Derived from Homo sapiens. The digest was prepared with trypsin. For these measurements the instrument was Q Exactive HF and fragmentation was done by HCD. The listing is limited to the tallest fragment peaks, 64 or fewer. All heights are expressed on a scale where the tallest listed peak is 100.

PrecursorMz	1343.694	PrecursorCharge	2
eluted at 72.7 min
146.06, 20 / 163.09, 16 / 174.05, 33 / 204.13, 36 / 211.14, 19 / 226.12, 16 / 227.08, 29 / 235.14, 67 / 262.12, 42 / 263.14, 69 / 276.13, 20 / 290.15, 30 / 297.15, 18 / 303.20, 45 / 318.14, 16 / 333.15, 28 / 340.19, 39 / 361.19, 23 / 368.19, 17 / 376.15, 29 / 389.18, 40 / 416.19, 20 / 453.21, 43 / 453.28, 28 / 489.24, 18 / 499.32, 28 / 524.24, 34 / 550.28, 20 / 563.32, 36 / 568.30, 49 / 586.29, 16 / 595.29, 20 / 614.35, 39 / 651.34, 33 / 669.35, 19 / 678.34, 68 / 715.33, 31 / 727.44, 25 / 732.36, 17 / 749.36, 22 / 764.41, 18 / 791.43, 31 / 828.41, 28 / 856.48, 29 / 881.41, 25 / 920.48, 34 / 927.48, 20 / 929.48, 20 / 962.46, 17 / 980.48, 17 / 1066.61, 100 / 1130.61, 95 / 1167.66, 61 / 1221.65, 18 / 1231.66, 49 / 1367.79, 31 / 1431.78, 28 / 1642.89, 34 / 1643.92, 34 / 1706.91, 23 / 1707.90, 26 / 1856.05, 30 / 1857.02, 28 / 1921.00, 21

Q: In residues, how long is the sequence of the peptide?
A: 25 residues long.

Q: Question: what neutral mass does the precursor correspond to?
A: The expression (m/z − 1.00728) × 2 evaluates to 2685.373 Da.

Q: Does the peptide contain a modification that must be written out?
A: Yes, it is modified: oxidation to kynurenine on W3 and oxidation on M21.

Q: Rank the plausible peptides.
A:
  YVW(kyn)AATAGGVFQSITPIEIDM(ox)IVGK: highly likely

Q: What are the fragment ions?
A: y2+ 204.13; a2+ 235.14; b2+ 263.14; y3+ 303.20; int. W(kyn)AA 333.15; int. PIE 340.19; int. VW(kyn)A 361.19; int. IDM(ox) 376.15; b3+ 453.21; int. IDM(ox)I 489.24; y5-CH4SO+ 499.32; b4+ 524.24; y5+ 563.32; int. PIEID 568.30; b5+ 595.29; y6-CH4SO+ 614.35; y6+ 678.34; int. PIEIDM(ox) 715.33; y7-CH4SO+ 727.44; b7-H2O+ 749.36; y7+ 791.43; y8-CH4SO+ 856.48; b9+ 881.41; y8+ 920.48; b10-H2O+ 962.46; b10+ 980.48; y10-CH4SO+ 1066.61; y10+ 1130.61; y11-CH4SO+ 1167.66; y11+ 1231.66; y13+ 1431.78; y15-CH4SO+ 1642.89; y15+ 1706.91

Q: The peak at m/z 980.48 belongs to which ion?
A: Identity of m/z 980.48: b10+ - the first 10 residues (YVWAATAGGV), charge 1+.